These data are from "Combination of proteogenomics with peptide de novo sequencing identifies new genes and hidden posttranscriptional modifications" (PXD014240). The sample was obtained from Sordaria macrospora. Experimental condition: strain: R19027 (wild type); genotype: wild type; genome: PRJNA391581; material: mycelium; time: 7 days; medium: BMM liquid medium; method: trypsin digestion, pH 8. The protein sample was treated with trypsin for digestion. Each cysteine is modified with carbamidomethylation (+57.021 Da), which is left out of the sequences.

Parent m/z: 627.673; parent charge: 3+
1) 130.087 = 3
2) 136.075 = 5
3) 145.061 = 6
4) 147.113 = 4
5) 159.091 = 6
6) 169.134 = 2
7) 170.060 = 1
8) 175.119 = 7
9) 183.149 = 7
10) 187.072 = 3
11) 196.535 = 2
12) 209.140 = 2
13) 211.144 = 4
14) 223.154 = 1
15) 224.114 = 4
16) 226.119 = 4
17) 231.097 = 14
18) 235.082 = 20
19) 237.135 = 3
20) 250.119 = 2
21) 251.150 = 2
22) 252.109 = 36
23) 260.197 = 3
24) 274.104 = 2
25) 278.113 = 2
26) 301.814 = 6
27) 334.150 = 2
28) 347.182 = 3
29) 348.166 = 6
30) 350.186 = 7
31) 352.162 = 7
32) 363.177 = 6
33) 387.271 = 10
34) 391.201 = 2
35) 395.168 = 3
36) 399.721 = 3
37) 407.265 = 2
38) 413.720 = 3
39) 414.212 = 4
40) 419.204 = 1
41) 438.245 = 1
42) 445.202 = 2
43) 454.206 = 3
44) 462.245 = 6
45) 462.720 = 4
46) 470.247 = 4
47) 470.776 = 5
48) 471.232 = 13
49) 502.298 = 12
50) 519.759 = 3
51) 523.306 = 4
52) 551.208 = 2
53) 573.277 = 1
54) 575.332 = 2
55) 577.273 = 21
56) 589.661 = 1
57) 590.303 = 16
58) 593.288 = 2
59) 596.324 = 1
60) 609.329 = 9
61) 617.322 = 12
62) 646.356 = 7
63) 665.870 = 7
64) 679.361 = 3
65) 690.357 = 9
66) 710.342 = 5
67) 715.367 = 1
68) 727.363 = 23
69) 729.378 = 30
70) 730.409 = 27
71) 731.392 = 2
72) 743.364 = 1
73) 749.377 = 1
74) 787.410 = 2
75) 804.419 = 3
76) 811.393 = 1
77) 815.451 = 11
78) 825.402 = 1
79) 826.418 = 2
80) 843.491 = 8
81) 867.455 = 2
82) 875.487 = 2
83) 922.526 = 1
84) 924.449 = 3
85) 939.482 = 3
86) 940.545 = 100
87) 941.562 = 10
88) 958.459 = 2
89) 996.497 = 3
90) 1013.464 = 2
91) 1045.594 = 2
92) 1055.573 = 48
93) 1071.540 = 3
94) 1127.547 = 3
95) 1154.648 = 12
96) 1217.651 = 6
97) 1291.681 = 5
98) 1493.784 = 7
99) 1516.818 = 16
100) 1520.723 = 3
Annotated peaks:
- 175.119: y1 +R
- 387.271: y3 +VI
- 502.298: y4 +D
- 617.322: y5 +D
- 730.409: y6 +I
- 843.491: y7 +I
- 940.545: y8 +P
- 470.776: y8(2+)
- 1055.573: y9 +D
- 1154.648: y10 +V
- 646.356: y11(2+) +H
- 1516.818: y13 +PQ
- 815.451: y14(2+) +L
- 252.109: b2 +NH
- 462.245: b4 +LP
- 590.303: b5 +Q
- 727.363: b6 +H
- 413.720: b7(2+) +V
- 471.232: b8(2+) +D
- 519.759: b9(2+) +P
- 690.357: b12(2+) +IID
- 922.526: y8-18
- 235.082: b2-17
- 347.182: b3-18
- 348.166: b3-17
- 573.277: b5-17
- 710.342: b6-17
- 462.720: b8-17(2+)
- 224.114: a2
- 183.149: int. LP-28
- 209.140: int. HV-28
- 211.144: int. LP
- 223.154: int. HL-28
- 226.119: int. PQ
- 237.135: int. HV
- 251.150: int. HL
- 352.162: int. HVD
- 363.177: int. PQH
- 577.273: int. PQHVD
Proposed peptide: NHLPQHVDPIIDDVIR, firm
Formula: C83H133N25O25
Calculated mass: 1879.9904 Da
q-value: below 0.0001
Protein: Dienelactone hydrolase domain-containing protein (SMACR_09573, A0A8S8Z9P7)
Location: 101-116
Taxon: Sordaria macrospora
Observed mass: 1879.997 Da
Residues whose order the peaks leave open: N1-H2, V14-I15